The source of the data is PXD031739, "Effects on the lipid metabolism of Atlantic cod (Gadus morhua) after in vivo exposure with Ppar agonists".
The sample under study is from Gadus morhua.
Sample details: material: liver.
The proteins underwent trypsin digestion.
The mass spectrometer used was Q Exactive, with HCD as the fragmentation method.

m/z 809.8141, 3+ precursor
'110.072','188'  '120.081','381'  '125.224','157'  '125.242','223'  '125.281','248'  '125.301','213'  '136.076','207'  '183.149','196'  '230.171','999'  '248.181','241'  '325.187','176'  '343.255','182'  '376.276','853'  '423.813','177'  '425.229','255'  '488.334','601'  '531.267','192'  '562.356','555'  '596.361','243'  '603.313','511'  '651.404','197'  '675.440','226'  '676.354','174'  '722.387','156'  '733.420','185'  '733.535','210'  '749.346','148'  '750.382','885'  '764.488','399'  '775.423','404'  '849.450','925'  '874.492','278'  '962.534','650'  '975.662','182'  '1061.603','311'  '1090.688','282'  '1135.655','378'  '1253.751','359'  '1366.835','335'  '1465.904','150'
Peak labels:
120.081	immonium F
136.076	immonium Y
230.171	cleaved tag
376.276	y1
423.813	y3²⁺
488.334	y4²⁺
603.313	b5
722.387	a6
733.535	y2
750.382	b6
849.450	b7
962.534	b8
975.662	y4
1061.603	b9
1090.688	y5
1253.751	y6
1366.835	y7
1465.904	y8
Match: (tmt)-GMGGAFVLVLYDELK(tmt)K(tmt)
Probability correct: 0.50
Competing matches: (tmt)-GMGGAFVLVLYDEIK(tmt)K(tmt) [0.50]
The sequence fits with Ile and with Leu.